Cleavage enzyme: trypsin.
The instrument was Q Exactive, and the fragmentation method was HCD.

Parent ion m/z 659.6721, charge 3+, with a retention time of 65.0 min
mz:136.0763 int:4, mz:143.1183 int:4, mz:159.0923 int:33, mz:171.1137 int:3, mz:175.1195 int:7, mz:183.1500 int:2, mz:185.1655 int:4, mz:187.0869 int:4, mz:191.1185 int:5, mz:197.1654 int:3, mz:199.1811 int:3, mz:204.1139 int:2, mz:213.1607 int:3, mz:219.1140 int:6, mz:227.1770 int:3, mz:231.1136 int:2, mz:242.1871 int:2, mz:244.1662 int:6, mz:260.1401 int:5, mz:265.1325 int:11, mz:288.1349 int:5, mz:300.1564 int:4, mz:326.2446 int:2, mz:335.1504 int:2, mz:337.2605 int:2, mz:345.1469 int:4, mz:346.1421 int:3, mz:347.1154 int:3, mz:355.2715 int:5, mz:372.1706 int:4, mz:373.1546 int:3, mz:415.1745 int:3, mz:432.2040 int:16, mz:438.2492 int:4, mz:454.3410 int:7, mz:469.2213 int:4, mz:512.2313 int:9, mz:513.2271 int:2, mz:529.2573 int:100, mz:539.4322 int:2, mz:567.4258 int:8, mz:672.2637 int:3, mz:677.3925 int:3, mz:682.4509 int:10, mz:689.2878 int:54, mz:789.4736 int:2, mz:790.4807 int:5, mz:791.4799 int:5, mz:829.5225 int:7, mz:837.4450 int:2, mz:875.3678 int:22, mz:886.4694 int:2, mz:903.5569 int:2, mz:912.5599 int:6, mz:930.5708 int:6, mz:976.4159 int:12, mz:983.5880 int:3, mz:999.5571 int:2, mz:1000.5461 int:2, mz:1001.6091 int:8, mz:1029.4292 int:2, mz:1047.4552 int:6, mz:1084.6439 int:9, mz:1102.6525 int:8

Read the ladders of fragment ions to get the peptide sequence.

Precursor m/z 659.6721, charge 3+, neutral mass 1975.994 Da.

The y series goes from the C-terminus, and its starting value is water plus a proton (19.018):
y1 175.1195: +156.1017 = R
y2 335.1504: +160.0309 = C(+57.02)
y3 432.2040: +97.0536 = P
y4 529.2573: +97.0533 = P
y5 689.2878: +160.0305 = C(+57.02)
y6 875.3678: +186.0800 = W
y7 976.4159: +101.0481 = T
y8 1047.4552: +71.0393 = A
Intact peptide (MH+) less the final y ion: 929.55 = unidentified residues

Beginning at a proton (1.007), read the b ions from the N-terminus:
b2 242.1871: +241.1798 = a mass that would fit K + L/I
b3 355.2715: +113.0844 = L/I
b4 454.3410: +99.0695 = V
b5 567.4258: +113.0848 = L/I
b6 682.4509: +115.0251 = D
b7 829.5225: +147.0716 = F
b8 930.5708: +101.0483 = T
b9 1001.6091: +71.0383 = A
b10 1102.6525: +101.0434 = T

The steps fix (241.1798 Da)LVLDFTATWC(+57.02)PPC(+57.02)R, where a mass stands for residues that they leave open. Leu and Ile weigh the same, so both are written L.

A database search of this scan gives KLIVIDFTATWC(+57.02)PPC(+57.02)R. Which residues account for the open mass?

241.1798 = KL (calculated 241.179)
Whole peptide: calculated 1976.001 Da, measured 1975.994.

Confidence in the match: 99%
Annotation: 159.0923 -> W immonium, 175.1195 -> y1, 185.1655 -> internal-IV-28, 199.1811 -> internal-LI-28, 213.1607 -> internal-IV, 227.1770 -> internal-LI, 242.1871 -> b2, 260.1401 -> internal-TW-28, 265.1325 -> y4^2, 288.1349 -> internal-TW, 326.2446 -> internal-LIV, 335.1504 -> y2, 337.2605 -> b3-18, 345.1469 -> y5^2, 347.1154 -> internal-WC(+57.02), 355.2715 -> b3, 415.1745 -> y3-17, 432.2040 -> y3, 454.3410 -> b4, 512.2313 -> y4-17, 529.2573 -> y4, 539.4322 -> a5, 567.4258 -> b5, 672.2637 -> y5-17, 682.4509 -> b6, 689.2878 -> y5, 829.5225 -> b7, 875.3678 -> y6, 912.5599 -> b8-18, 930.5708 -> b8, 976.4159 -> y7, 983.5880 -> b9-18, 1001.6091 -> b9, 1047.4552 -> y8, 1084.6439 -> b10-18, 1102.6525 -> b10